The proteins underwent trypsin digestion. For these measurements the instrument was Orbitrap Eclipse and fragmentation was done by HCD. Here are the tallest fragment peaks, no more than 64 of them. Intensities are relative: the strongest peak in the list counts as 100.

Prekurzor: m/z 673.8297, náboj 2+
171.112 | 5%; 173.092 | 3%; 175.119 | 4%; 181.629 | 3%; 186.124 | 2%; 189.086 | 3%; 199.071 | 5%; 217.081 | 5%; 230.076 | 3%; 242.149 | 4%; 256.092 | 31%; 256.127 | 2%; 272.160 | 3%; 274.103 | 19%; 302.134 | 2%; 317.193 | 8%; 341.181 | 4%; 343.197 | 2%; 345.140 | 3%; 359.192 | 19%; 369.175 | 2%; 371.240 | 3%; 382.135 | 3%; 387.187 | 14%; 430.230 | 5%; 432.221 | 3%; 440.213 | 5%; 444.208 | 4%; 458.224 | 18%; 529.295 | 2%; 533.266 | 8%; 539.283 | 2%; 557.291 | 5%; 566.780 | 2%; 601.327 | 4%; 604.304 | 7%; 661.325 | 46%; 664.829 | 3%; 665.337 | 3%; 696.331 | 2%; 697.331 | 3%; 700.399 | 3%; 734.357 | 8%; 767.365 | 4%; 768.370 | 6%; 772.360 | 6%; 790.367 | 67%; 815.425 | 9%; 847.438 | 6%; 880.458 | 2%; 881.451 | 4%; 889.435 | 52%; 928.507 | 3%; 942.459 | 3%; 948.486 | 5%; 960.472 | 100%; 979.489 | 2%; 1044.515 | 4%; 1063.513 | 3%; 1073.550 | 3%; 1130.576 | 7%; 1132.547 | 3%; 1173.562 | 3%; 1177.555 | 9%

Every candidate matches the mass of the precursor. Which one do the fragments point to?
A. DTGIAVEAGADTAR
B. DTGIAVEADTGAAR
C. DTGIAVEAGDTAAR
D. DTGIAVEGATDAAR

D. The counts of b and y ions that match are 13 for A, 13 for B, 14 for C and 16 for D.

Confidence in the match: 0.99
Labelled peaks: y1 175.12 | y3 317.19 | y4 432.22 | y5 533.27 | y6 604.30 | y7 661.33 | y8 790.37 | y9 889.44 | y10 960.47 | y11 1073.55 | y12 1130.58 | b2 217.08 | b3 274.10 | b4 387.19 | b5 458.22 | b6 557.29 | y8-H2O 772.36 | y10-H2O 942.46 | b2-H2O 199.07 | b3-H2O 256.09 | b4-H2O 369.18 | b5-H2O 440.21 | b6-H2O 539.28 | a2 189.09 | a4 359.19 | a5 430.23 | a6 529.30 | precursor-H2O^2+ 664.83 | internal GI 171.11 | internal AT 173.09 | internal GIA 242.15 | internal TGI 272.16 | internal TGIA 343.20 | internal GATD 345.14